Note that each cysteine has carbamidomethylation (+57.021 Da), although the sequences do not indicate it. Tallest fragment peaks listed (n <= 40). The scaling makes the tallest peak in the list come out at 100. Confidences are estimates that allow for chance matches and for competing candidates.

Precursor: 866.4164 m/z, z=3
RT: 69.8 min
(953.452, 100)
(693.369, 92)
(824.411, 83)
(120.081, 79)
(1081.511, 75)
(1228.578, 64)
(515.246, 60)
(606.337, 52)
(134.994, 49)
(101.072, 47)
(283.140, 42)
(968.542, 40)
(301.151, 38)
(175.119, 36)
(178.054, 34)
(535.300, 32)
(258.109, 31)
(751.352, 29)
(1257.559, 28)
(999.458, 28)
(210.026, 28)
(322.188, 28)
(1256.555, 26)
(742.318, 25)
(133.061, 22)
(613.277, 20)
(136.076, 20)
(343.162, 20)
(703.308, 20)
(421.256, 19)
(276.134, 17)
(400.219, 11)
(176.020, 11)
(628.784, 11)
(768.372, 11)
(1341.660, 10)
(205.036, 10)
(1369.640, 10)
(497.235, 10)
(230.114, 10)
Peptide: ATQVDPCNLQELFQEMSANVFR (prob. 0.90)
Chemical formula: C111H173N31O37S2; Monoisotopic mass: 2596.2050 Da; Explained intensity: 79%; Bonds covered: 15 of 21; Measured neutral mass: 2596.227 Da; Order not shown by the fragments: A1-Q3, P6-L9, Q10-E11
Matched peaks: 101.07 (immonium Q); 120.08 (immonium F); 175.12 (y1); 230.11 (int. TQ); 258.11 (int. QE); 276.13 (int. FQ); 283.14 (b3-H2O); 301.15 (b3); 322.19 (y2); 343.16 (int. QVD); 400.22 (b4); 421.26 (y3); 497.24 (b5-H2O); 515.25 (b5); 535.30 (y4); 606.34 (y5); 613.28 (int. PCNLQ); 693.37 (y6); 742.32 (int. PCNLQE); 824.41 (y7); 953.45 (y8); 999.46 (b9); 1081.51 (y9); 1228.58 (y10); 1256.56 (b11); 1257.56 (b11 M+1); 1341.66 (y11); 1369.64 (b12)

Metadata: Taxon: Homo sapiens. Recorded for this sample: strain: U2OS; material: cells; method: Q Exactive HF; fraction: F5. Digestion was done with trypsin. Dissociation method: HCD.